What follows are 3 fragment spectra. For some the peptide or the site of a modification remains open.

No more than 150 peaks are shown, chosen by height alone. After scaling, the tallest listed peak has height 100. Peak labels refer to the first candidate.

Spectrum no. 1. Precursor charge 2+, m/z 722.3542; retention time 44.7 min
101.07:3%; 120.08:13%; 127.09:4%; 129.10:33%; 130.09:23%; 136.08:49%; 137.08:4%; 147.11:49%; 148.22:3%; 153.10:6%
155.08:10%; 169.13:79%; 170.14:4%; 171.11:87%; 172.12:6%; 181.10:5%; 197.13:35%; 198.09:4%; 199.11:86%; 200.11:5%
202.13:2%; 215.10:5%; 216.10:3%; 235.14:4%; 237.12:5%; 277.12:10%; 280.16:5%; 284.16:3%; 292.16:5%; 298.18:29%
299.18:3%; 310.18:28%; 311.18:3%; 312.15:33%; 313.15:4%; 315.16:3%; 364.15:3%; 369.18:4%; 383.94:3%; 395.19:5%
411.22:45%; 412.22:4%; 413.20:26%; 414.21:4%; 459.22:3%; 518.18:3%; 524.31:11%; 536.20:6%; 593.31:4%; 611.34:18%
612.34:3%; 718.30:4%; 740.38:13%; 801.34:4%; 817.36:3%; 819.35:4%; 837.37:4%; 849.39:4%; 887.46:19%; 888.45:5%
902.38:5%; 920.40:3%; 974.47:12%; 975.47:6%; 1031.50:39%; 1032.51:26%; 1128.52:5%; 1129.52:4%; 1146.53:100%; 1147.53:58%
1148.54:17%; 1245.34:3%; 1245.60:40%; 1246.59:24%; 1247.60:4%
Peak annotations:
  147.11 y1 +K
  284.16 y2 +H
  740.38 y6
  837.37 y7 +P
  1031.50 y9 +PP
  1128.52 y10 +P
  801.34 b7
  902.38 b8 +T
  129.10 y1-H2O
  524.31 y4-H2O
  819.35 y7-H2O
  298.18 b2-H2O
  413.20 b3 or y3
  1032.51 y9 isotope
  1129.52 y10 isotope
Possible sequences:
#1 EWPPPPPTEEHK - 90%
Modified residues: none
Elemental formula: C67H94N16O20
Intensity explained: 21%
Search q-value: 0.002
Precursor neutral mass: 1442.694 Da

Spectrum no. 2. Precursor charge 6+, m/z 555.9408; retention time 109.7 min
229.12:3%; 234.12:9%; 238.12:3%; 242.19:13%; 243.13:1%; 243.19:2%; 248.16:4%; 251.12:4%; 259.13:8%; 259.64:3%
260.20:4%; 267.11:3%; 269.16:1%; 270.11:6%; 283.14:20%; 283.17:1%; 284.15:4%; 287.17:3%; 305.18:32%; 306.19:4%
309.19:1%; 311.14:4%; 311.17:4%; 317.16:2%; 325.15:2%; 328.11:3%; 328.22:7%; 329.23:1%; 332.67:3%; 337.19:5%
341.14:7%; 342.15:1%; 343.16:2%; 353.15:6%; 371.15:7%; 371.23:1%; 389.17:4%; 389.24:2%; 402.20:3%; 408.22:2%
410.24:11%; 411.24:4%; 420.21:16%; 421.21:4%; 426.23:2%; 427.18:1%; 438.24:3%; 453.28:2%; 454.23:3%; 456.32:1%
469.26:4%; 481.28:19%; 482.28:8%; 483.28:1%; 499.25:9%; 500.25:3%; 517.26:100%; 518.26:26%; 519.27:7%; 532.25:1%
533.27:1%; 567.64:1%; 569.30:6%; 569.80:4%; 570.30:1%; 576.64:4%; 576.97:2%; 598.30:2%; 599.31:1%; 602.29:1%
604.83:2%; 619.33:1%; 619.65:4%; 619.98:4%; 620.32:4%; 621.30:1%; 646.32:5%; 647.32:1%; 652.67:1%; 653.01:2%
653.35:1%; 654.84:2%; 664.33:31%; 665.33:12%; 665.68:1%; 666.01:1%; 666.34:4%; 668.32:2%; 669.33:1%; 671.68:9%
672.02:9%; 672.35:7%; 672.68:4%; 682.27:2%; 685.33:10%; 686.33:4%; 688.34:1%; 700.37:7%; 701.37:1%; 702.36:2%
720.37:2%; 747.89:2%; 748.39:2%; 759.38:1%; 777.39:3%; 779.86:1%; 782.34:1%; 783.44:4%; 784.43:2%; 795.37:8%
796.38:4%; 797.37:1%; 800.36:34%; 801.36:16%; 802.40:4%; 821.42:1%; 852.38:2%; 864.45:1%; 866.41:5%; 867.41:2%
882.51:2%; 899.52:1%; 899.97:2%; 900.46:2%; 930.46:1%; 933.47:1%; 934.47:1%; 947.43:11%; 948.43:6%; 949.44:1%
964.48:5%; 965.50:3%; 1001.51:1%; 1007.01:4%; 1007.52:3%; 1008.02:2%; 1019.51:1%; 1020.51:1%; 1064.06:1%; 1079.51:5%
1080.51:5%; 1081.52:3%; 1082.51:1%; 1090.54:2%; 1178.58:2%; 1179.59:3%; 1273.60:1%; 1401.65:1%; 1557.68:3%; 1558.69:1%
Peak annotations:
  389.17 y3 +ELK
  517.26 y4 +K
  259.13 y4^2+
  720.37 b6
  685.33 b11^2+
  242.19 y2-H2O
  499.25 y4-H2O
  702.36 b6-H2O
  500.25 y4-H2O isotope
  518.26 y4 isotope
Possible sequences:
#1 EDNTLFRLGEH(+57.02)AYNLGLMEQDFYKELK - 30%
#2 (+57.02)-EDNTLFRLGEHAYNLGLMEQDFYKELK - 15%
#3 EDNTLFRLGE(+57.02)HAYNLGLMEQDFYKELK - 10%
#4 E(+57.02)DNTLFRLGEHAYNLGLMEQDFYKELK - 5%
#5 other - 40%
Same sequence; the site is what is uncertain.
Precursor neutral mass: 3329.601 Da

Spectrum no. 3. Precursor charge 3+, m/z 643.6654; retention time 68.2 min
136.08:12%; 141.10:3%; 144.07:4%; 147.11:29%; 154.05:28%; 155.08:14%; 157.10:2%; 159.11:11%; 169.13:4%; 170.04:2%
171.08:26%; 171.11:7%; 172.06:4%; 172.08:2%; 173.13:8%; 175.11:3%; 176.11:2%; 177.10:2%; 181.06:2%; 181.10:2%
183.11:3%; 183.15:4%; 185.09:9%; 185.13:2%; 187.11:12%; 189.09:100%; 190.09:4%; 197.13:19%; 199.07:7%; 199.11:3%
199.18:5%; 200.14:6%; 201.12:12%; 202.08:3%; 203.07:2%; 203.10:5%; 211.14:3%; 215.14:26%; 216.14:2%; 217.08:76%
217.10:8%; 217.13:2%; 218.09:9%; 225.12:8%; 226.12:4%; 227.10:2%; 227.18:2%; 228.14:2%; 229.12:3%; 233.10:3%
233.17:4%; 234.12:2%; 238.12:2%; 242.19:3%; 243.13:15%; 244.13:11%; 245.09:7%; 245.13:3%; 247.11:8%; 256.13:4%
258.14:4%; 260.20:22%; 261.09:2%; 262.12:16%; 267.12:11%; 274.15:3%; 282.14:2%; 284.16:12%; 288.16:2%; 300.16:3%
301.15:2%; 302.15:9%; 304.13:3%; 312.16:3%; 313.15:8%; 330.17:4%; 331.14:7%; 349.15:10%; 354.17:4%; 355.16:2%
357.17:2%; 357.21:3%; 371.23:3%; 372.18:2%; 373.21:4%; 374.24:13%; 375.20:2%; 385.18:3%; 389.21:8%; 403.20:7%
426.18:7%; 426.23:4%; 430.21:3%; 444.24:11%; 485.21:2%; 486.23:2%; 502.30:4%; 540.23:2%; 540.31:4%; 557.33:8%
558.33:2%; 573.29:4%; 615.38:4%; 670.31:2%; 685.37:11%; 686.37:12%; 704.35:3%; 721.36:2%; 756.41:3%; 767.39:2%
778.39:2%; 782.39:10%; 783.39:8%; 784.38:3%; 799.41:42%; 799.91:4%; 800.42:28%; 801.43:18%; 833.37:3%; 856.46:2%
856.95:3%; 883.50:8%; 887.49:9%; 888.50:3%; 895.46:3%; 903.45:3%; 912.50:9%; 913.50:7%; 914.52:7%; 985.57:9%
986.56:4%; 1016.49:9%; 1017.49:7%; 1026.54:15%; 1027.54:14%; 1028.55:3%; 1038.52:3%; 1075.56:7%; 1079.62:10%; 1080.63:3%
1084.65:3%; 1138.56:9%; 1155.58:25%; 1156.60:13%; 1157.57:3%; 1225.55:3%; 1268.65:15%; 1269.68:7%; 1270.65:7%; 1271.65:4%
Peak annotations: nothing assigned
Possible sequences: unknown
Precursor neutral mass: 1927.974 Da

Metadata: Experimental condition: organism: Helicobacter pylori. Digested with trypsin. The fragment scans are low resolution (about ±0.5 m/z).